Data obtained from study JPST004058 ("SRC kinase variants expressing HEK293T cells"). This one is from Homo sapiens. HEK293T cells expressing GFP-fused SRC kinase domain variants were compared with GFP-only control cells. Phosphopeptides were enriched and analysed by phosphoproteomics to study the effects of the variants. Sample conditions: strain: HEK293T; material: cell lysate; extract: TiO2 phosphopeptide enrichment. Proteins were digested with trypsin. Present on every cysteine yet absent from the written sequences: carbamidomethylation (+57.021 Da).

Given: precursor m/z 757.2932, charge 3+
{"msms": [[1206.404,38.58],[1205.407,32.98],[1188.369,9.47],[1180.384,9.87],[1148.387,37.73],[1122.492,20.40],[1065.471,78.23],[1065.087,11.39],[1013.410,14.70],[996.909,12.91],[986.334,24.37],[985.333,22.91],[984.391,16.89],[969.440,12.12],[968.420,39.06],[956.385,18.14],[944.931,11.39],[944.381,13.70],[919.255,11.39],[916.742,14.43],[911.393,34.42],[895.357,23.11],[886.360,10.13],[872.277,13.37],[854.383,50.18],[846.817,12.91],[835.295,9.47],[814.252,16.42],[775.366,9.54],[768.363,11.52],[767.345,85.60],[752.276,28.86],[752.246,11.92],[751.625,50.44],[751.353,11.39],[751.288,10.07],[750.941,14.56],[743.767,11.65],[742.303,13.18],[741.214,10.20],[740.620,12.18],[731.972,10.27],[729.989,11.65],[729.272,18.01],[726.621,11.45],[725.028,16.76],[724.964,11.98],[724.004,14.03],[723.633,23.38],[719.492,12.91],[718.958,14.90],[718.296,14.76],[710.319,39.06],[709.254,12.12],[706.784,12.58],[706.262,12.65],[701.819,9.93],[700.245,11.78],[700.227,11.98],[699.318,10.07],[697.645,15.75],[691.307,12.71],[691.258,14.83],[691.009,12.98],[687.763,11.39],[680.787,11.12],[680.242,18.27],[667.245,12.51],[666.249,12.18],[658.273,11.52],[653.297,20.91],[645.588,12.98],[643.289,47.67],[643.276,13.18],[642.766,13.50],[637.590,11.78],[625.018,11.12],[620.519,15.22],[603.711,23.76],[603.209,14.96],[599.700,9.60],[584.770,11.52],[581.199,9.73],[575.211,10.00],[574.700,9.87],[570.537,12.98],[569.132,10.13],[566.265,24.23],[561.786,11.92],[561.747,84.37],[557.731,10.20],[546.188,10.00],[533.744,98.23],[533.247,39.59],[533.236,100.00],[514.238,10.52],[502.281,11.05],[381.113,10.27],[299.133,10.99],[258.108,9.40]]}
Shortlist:
  NMGGPY[Phospho]GGGNYGPGGSGGSGGYGGR, 0.98
Chemical formula: C90H129N30O36PS
Theoretical neutral mass: 2268.8644 Da
Mass error: -2.9 ppm
Intensity explained: 44%
Bond coverage: 13 of 24
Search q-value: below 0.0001
Protein: Heterogeneous nuclear ribonucleoproteins A2/B1 (HNRNPA2B1, P22626)
Species: Homo sapiens
Marked peaks:
299.133 → internal PGGS
533.236 → y13^2+
561.747 → y14^2+
566.265 → y6
643.276 → y15^2+
653.297 → y7
691.307 → y16-H2O^2+
700.227 → b6
710.319 → y8
751.288 → precursor-H2O^3+
751.625 → precursor-NH3^3+
767.345 → y9
814.252 → b8
854.383 → y10
911.393 → y11
968.420 → y12
984.391 → y22^2+
985.333 → b10
986.334 → b10 M+1
1065.471 → y13
1122.492 → y14
1148.387 → b11
1188.369 → b12-NH3
1205.407 → b12
1206.404 → b12 M+1